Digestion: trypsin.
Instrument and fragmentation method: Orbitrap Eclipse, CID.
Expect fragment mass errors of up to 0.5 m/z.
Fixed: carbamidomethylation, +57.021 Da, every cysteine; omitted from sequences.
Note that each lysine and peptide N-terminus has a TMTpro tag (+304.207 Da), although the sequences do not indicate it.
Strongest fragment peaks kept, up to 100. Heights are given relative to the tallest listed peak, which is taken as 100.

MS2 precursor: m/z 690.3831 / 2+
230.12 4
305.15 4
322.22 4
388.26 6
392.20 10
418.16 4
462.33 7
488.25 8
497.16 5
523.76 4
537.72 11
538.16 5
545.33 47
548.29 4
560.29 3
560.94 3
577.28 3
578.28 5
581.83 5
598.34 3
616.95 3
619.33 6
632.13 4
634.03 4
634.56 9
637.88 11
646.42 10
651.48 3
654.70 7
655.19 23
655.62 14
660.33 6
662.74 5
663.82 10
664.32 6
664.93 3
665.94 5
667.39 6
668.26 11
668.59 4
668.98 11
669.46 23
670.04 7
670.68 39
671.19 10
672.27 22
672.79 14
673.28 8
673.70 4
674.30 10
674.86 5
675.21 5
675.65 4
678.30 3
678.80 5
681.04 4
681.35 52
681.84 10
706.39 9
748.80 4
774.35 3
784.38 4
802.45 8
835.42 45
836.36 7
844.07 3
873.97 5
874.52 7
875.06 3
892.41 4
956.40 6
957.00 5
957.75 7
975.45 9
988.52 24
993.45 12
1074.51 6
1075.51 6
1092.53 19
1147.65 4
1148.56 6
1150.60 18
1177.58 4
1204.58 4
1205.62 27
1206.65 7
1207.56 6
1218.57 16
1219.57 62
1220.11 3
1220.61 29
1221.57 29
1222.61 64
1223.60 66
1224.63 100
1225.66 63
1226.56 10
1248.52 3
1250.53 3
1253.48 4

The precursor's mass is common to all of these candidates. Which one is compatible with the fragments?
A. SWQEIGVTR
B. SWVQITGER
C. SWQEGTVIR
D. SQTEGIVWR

The answer is C.

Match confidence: 99%
Assignments: 488.25 = y4, 545.33 = y5, 674.30 = y6, 802.45 = y7, 988.52 = y8, 392.20 = b1, 578.28 = b2, 706.39 = b3, 835.42 = b4, 892.41 = b5, 993.45 = b6, 1092.53 = b7, 1205.62 = b8, 784.38 = y7-H2O, 560.29 = b2-H2O, 874.52 = b5-H2O, 975.45 = b6-H2O, 1074.51 = b7-H2O, 678.30 = a3, 681.35 = p-H2O 2+, 836.36 = b4 13C, 1206.65 = b8 13C